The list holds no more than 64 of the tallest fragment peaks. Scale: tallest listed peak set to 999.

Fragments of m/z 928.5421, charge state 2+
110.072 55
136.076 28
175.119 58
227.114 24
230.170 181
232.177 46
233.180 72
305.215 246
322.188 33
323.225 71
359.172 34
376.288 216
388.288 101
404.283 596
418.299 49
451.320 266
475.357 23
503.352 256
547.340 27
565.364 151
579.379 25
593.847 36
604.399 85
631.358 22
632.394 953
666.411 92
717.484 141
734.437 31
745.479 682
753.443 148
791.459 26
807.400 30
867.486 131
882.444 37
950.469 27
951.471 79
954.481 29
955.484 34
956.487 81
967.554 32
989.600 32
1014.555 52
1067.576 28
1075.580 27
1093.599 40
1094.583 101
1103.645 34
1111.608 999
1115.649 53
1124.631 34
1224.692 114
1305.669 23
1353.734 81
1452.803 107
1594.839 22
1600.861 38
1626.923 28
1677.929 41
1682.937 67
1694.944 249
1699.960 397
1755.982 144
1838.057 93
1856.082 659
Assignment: [TMTpro]-VVEIPFNSTNK[TMTpro] (almost certain)
Formula: C72[13C]14H140N16[15N]4O24
Theoretical neutral mass: 1855.0700 Da
Intensity explained: 72%
Backbone bonds with an ion: 10 of 10
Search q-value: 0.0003
Protein match: Sodium/potassium-transporting ATPase subunit alpha (LOC103054113, A0A9F2R4B3)
Position in protein: 446-456
Species: Python bivittatus
Observed mass: 1855.070 Da
Assignments:
mz,ion
305.215,tag ion
359.172,internal-PFN
376.288,a1
404.283,b1
451.320,y1
475.357,a2
503.352,b2
565.364,y2
604.399,a3
632.394,b3
666.411,y3
717.484,a4
745.479,b4
753.443,y4
867.486,y5
989.600,b6
1014.555,y6
1093.599,y7-H2O
1094.583,y7-NH3
1103.645,b7
1111.608,y7
1224.692,y8
1353.734,y9
1452.803,y10
1856.082,parent

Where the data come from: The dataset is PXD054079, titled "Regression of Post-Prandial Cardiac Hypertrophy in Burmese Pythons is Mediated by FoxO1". Origin (species): Python bivittatus. Conditions of this sample: material: heart ventricle tissue; mixed: pooled feeding timepoints (TMT multiplex). Digested with trypsin. The mass spectrometer used for acquisition was Q Exactive HF-X. Note that fragments of known charge are reported as if singly charged.